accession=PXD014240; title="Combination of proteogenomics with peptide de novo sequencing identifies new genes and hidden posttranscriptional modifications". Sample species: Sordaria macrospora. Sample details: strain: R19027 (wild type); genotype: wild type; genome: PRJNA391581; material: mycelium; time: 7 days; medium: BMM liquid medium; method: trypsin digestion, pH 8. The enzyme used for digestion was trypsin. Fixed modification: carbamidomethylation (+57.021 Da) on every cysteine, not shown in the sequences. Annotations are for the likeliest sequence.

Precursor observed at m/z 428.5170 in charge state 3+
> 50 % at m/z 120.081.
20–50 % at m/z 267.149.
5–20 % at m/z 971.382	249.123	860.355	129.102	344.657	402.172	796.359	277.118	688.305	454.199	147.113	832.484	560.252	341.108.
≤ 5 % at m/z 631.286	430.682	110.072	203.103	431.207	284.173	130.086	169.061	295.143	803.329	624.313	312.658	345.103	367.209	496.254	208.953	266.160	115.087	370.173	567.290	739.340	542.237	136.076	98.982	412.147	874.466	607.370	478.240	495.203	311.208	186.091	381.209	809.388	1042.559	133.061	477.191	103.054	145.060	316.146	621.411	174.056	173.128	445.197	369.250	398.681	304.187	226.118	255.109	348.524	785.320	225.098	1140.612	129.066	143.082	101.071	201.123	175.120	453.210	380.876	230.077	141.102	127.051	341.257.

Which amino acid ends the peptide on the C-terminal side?
Lysine (K).

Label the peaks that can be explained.
y1 147.113
y2 284.173
y3 431.207
y4 560.252
y5 631.286
y5^2 316.146
y6 688.305
y6^2 344.657
y7 803.329
y7^2 402.172
y8 860.355
y8^2 430.682
y9^2 495.203
b2 295.143
y1-H2O 129.102
y1-NH3 130.086
y2-H2O 266.160
y3-CH4SO 367.209
y4-CH4SO 496.254
y4-H2O 542.237
y5-CH4SO 567.290
y6-CH4SO 624.313
y6-CH4SO^2 312.658
y7-CH4SO 739.340
y7-H2O 785.320
y7-CH4SO^2 370.173
y8-CH4SO 796.359
y8-CH4SO^2 398.681
y9-H2O 971.382
a2 267.149
GA-CO internal 101.071
GA internal 129.066
GN(deam)G internal 230.077
FE-CO internal 249.123
FE internal 277.118
H immonium 110.072
F immonium 120.081

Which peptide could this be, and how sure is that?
{"FFEGN(deam)GAEM(ox)HK": 0.99}